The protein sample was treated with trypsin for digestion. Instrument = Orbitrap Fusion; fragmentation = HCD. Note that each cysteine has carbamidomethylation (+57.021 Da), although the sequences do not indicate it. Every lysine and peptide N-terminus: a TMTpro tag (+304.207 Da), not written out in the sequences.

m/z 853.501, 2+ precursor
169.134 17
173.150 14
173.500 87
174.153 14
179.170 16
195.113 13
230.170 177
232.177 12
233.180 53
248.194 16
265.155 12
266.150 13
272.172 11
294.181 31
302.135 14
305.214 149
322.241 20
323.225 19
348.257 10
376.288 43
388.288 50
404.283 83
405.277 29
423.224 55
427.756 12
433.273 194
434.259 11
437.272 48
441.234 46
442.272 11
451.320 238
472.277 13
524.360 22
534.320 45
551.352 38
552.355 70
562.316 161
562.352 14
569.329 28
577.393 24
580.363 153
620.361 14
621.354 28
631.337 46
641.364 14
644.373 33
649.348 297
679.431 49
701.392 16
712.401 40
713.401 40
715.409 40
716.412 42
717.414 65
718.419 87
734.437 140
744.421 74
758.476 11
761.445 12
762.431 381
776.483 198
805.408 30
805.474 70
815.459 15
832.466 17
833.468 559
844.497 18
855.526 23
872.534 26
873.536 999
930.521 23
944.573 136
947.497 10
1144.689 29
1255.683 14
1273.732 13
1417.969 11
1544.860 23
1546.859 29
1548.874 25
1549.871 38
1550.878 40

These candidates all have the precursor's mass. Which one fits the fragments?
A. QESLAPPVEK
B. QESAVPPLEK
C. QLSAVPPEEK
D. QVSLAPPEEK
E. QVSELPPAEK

A
Matched b and y fragment ions: 16 for A, 8 for B, 5 for C, 5 for D and 5 for E.

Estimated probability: 99%
Annotated peaks: y1+ (451.320); y2+ (580.363); y3+ (679.431); y4+ (776.483); y5+ (873.536); y5++ (437.272); y6+ (944.573); y8+ (1144.689); y9+ (1273.732); b1+ (433.273); b2+ (562.316); b3+ (649.348); b4+ (762.431); b5+ (833.468); b6+ (930.521); b9+ (1255.683); y2-H2O+ (562.352); y4-H2O+ (758.476); y5-H2O+ (855.526); b3-H2O+ (631.337); b4-H2O+ (744.421); b5-H2O+ (815.459); a1+ (405.277); a2+ (534.320); a3+ (621.354); a4+ (734.437); a5+ (805.474); parent-H2O++ (844.497); int(PP) (195.113); int(APP) (266.150); int(PPV) (294.181); int(PPVE) (423.224); tag ion (305.214)